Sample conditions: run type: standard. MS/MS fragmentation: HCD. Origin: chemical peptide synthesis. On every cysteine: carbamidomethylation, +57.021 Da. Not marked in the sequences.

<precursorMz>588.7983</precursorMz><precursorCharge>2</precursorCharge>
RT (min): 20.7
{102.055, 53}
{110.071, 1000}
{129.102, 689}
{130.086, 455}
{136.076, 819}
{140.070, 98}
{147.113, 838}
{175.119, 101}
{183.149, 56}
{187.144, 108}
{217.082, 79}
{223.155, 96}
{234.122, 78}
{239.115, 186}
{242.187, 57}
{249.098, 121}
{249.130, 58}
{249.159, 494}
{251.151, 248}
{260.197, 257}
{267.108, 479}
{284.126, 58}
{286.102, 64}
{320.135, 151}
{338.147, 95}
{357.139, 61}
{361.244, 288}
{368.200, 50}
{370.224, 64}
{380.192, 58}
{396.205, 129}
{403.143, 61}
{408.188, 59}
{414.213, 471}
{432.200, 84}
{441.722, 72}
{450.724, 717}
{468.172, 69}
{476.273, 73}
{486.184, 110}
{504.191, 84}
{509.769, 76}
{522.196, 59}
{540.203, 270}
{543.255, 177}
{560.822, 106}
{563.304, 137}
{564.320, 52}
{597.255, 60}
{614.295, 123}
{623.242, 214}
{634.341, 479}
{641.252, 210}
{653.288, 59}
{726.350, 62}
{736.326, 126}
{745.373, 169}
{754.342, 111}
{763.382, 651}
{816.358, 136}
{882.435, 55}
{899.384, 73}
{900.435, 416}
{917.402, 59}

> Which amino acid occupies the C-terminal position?
Lysine (K)

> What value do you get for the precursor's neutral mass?
1175.582 Da, calculated as (m/z − 1.00728) × 2.

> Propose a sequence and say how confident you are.
YLHEASDTLK (prob. 99%)

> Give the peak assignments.
  110.071 imm H
  147.113 y1
  136.076 imm Y
  450.724 y8(2+)
  129.102 y1-18
  763.382 y7
  249.159 a2
  634.341 y6
  267.108 int HE
  414.213 b3
  130.086 y1-17
  900.435 y8
  361.244 y3
  260.197 y2
  251.151 int LH
  239.115 int HE-28
  543.255 b4
  745.373 y7-18
  320.135 int HEA-18
  563.304 y5
  816.358 b7
  396.205 b3-18
  614.295 b5
  249.098 int HE-18
  223.155 int LH-28
  338.147 int HEA
  217.082 int DT
  899.384 b8-18
  476.273 y4
  441.722 y8-18(2+)
  403.143 int EASD
  917.402 b8
  380.192 int LHE
  242.187 y2-18
  882.435 y8-18
  102.055 imm E

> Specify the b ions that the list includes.
b3, b4, b5, b7 and b8.

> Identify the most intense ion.
For m/z 110.071, the assignment is imm H: the immonium ion of histidine.

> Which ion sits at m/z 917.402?
That peak, m/z 917.402, is b8: the first 8 residues (YLHEASDT), charge 1+.